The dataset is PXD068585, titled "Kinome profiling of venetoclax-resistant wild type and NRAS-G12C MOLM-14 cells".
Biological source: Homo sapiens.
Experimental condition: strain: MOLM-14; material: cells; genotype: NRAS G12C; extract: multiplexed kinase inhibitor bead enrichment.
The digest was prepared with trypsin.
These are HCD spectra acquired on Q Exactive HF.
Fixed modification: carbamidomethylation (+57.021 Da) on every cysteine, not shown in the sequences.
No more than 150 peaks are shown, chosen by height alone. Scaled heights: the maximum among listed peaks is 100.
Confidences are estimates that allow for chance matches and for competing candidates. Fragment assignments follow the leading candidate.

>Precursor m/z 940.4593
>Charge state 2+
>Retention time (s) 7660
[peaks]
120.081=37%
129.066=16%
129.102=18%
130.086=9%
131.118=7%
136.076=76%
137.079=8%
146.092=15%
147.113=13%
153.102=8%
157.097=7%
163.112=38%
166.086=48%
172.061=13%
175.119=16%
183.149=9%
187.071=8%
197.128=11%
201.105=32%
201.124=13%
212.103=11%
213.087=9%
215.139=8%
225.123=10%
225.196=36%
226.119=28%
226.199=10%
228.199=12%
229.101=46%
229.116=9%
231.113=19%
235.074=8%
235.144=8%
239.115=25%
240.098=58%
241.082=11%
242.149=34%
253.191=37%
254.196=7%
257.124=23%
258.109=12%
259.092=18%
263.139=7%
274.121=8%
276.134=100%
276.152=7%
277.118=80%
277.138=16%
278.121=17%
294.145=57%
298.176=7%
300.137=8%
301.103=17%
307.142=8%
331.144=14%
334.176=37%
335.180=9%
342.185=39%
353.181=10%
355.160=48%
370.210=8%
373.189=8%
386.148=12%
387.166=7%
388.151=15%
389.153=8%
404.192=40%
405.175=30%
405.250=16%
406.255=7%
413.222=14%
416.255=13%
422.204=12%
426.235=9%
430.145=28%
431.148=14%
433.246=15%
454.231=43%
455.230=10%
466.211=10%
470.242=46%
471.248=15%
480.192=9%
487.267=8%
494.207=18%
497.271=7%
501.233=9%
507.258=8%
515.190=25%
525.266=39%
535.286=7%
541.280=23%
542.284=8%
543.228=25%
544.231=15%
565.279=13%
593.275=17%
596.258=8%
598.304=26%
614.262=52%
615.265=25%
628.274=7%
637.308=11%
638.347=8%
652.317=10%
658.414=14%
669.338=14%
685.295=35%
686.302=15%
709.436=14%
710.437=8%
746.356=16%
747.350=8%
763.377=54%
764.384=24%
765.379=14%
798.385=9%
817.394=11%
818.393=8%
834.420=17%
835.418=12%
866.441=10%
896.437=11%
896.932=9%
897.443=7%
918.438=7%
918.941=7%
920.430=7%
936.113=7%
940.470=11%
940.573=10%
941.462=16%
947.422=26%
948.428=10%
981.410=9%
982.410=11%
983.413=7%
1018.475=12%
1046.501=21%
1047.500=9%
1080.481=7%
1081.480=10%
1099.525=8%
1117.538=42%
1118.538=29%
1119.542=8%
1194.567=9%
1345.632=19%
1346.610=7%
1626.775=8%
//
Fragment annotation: 166.086 y1 +F, 294.145 y2 +Q, 422.204 y3 +Q, 535.286 y4 +L, 763.377 y6 +PM, 834.420 y7 +A, 334.176 b3 +LGY, 433.246 b4 +V, 593.275 b5 +C, 947.422 b8 +PQE, 1046.501 b9 +V, 1117.538 b10 +A, 1345.632 b12 +PM, 276.134 y2-H2O, 277.118 y2-NH3, 404.192 y3-H2O, 405.175 y3-NH3, 746.356 y6-NH3, 817.394 y7-NH3, 153.102 b2-H2O, 1099.525 b10-H2O, 405.250 a4, 565.279 a5, 300.137 int APM, 342.185 int PML, 355.160 int PQE, 370.210 int LQQ, 373.189 int MLQ, 386.148 int CPQ, 413.222 int APML, 454.231 int PQEV, 470.242 int PMLQ, 480.192 int GYVC, 515.190 int CPQE, 525.266 int PQEVA, 598.304 int PMLQQ, 120.081 imm F, 136.076 imm Y, 137.079 imm Y isotope, 277.138 y2-H2O isotope, 278.121 y2-NH3 isotope, 335.180 b3 isotope, 406.255 a4 isotope, 455.230 int PQEV isotope, 471.248 int PMLQ isotope, 764.384 y6 isotope, 818.393 y7-NH3 isotope, 835.418 y7 isotope, 948.428 b8 isotope, 1047.500 b9 isotope, 1118.538 b10 isotope, 1119.542 b10 2nd isotope
Best match: LGYVCPQEVAPMLQQF
Reliability: very high, 99%
Also possible: none
Mods: only the fixed ones
Bond coverage: 10 of 15
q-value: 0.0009
Peptide ends: one end was not made by the enzyme